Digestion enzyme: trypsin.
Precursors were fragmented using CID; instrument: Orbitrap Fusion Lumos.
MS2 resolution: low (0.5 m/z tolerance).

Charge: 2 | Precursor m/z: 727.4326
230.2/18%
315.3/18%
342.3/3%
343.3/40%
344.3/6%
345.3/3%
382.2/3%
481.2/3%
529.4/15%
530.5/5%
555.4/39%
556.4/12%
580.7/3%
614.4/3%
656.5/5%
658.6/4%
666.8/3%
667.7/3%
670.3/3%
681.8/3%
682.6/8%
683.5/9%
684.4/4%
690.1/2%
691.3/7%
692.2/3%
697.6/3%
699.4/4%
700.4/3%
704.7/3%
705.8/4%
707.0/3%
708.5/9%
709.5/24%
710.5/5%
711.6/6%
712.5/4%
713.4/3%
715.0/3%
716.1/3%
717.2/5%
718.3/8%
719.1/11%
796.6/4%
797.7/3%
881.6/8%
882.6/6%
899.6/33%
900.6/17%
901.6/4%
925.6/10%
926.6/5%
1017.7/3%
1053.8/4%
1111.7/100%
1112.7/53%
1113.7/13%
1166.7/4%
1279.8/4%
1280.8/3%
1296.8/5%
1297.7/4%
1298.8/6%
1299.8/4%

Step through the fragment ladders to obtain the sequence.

Given a precursor m/z of 727.4326 and a charge of 2+, the neutral mass equals 1452.851 Da.

Series: y; read from: C-terminus; start: water plus a proton (19.018):
y 529.4: +510.4 = a gap (residues unknown)
y 658.6: +129.2 = E
y 899.6: +241.0 = a gap (could be L/I + Q, in either order)
y 1111.7: +212.1 = a gap (could be D + P, or L/I + V, in either order)
MH+ exceeds the last y ion by 342.2, corresponding to L/I with the terminal +229.16

b fragments, read from the N-terminus, starting with one proton (1.007):
b1 343.3: +342.3 = L/I with the terminal +229.16
b3 555.4: +212.1 = a gap (could be D + P, or L/I + V, in either order)
b4 683.5: +128.1 = Q
b5 796.6: +113.1 = L/I
b6 925.6: +129.0 = E
b7 1053.8: +128.2 = Q
b8 1166.7: +112.9 = L/I
b9 1279.8: +113.1 = L/I
Whole peptide (MH+, less water) minus the last b ion: 156.0 = R

Together the steps give [TMT6plex]-L(212.1 Da)QLEQLLR, with each open stretch written as its mass. Any L could be I.

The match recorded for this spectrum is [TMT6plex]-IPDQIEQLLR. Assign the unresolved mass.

212.1 = PD (calculated 212.080)
The whole peptide comes to 1452.850 Da, against 1452.851 measured.

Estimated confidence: confident
Peak identities:
1111.7  y9+
1112.7  y9+ M+1
343.3  b1+
555.4  b3+
899.6  y7+
315.3  a1+
900.6  y7+ M+1
529.4  y4+
556.4  b3+ M+1
925.6  b6+
683.5  b4+
881.6  y7-H2O+
926.6  b6+ M+1
530.5  y4+ M+1
1166.7  b8+
684.4  b4+ M+1
1279.8  b9+
796.6  b5+
658.6  y5+
1053.8  b7+
1280.8  b9+ M+1
797.7  b5+ M+1